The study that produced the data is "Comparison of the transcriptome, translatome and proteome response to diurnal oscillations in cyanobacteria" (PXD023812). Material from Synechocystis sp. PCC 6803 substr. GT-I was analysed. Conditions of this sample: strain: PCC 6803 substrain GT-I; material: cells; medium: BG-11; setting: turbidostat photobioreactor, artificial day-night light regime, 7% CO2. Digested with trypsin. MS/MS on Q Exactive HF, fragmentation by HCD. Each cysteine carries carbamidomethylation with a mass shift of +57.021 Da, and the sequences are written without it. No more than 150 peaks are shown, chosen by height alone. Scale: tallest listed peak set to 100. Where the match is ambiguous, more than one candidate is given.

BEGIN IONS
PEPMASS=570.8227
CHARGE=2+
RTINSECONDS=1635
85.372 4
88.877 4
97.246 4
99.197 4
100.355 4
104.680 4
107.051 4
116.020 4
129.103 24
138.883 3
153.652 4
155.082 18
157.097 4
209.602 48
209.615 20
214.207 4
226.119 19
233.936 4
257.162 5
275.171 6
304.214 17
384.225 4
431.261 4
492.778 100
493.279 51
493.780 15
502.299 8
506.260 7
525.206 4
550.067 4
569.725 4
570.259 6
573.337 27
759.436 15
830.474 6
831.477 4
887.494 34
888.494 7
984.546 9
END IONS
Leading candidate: GVPGASVAAGVQK (very high)
Monoisotopic mass: 1139.6299 Da | Intensity explained: 69% | From protein: C-phycocyanin beta subunit (cpcB, Q54714) | Precursor neutral mass: 1139.631 Da | Residues whose order the peaks leave open: G1-V2, S6-V7, G10-V11, Q12-K13
Assignments: y2 at 275.171; y4 at 431.261; y5 at 502.299; y6 at 573.337; y8 at 759.436; y9 at 830.474; y10 at 887.494; y11 at 984.546; y11²⁺ at 492.778; b2 at 157.097; y2-H2O at 257.162; a2 at 129.103; int. PG at 155.082; int. PGA at 226.119; y11²⁺ iso1 at 493.279; y11²⁺ iso2 at 493.780; y9 iso1 at 831.477; y10 iso1 at 888.494